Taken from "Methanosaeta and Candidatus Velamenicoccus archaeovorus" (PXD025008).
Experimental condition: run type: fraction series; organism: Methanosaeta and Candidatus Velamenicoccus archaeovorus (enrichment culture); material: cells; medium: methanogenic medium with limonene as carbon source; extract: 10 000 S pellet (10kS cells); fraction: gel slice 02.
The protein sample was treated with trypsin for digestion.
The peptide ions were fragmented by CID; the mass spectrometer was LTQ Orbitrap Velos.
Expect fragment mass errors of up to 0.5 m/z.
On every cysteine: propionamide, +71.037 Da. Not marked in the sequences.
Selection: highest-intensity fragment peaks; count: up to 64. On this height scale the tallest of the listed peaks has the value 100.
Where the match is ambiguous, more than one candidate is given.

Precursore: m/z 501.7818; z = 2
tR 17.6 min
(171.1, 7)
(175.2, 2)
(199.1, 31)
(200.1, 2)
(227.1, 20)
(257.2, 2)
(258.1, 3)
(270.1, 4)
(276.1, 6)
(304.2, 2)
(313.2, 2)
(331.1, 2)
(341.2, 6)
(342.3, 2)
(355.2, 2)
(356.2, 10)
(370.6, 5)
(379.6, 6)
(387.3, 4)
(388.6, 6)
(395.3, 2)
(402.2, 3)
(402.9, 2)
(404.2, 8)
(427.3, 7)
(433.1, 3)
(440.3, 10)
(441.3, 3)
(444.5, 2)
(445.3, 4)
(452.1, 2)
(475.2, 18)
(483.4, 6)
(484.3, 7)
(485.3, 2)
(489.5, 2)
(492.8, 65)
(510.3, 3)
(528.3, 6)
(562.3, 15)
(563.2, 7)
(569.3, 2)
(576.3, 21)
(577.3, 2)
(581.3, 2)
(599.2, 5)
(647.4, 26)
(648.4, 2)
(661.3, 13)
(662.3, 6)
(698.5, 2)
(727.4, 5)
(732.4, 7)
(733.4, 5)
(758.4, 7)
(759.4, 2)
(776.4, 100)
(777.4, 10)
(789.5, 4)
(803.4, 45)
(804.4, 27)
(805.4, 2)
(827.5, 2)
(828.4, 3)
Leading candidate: LIEATAQTR, probability 0.99
Modified residues: none | Formula: C42H75N13O15 | Theoretical neutral mass: 1001.5506 Da | Explained intensity: 61% | Backbone bonds with an ion: 7 of 8
Ion assignments: 199.1 a2, 227.1 b2, 258.1 y2-H2O, 276.1 y2, 356.2 b3, 388.6 y7^2, 404.2 y3, 427.3 b4, 475.2 y4, 492.8 prec-H2O^2, 510.3 b5-H2O, 528.3 b5, 576.3 y5, 577.3 y5 iso1, 581.3 b6-H2O, 599.2 b6, 647.4 y6, 648.4 y6 iso1, 727.4 b7, 758.4 y7-H2O, 776.4 y7, 777.4 y7 iso1, 828.4 b8